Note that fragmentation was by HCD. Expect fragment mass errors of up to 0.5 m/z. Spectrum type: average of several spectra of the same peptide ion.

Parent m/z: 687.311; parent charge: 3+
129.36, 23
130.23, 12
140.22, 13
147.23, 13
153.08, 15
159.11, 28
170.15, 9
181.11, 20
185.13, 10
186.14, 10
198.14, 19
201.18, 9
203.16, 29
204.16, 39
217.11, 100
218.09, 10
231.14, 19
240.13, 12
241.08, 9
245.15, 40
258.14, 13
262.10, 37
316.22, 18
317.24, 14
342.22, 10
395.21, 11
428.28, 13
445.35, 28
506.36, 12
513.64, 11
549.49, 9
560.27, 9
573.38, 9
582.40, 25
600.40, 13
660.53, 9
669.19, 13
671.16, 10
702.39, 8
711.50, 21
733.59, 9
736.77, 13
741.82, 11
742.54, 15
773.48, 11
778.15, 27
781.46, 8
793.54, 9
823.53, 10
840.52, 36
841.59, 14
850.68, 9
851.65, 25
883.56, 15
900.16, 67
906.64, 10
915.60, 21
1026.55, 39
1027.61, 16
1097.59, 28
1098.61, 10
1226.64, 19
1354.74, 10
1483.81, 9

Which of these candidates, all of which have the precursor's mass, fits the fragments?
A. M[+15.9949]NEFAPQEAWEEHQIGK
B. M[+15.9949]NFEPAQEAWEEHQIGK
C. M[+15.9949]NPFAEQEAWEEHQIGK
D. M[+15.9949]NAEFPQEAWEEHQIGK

Answer C: M[+15.9949]NPFAEQEAWEEHQIGK. b and y ions matched to peaks: 16 for A, 16 for B, 21 for C and 16 for D.

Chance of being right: 99%
Identified fragments:
900.16: y15++
245.15: b2-NH3
204.16: y2
1026.55: y8
262.10: b2
840.52: y7
159.11: imm(W)
445.35: y4
1097.59: y9
778.15: y13++
851.65: y14++
582.40: y5
711.50: y6
1226.64: y10
1027.61: y8 M+1
742.54: y12++
841.59: y7 M+1
317.24: y3
600.40: y15+++
147.23: y1
428.28: y4-NH3
506.36: b4
1354.74: y11
1098.61: y9 M+1
560.27: b5-NH3
1483.81: y12
549.49: y9++
733.59: y12-H2O++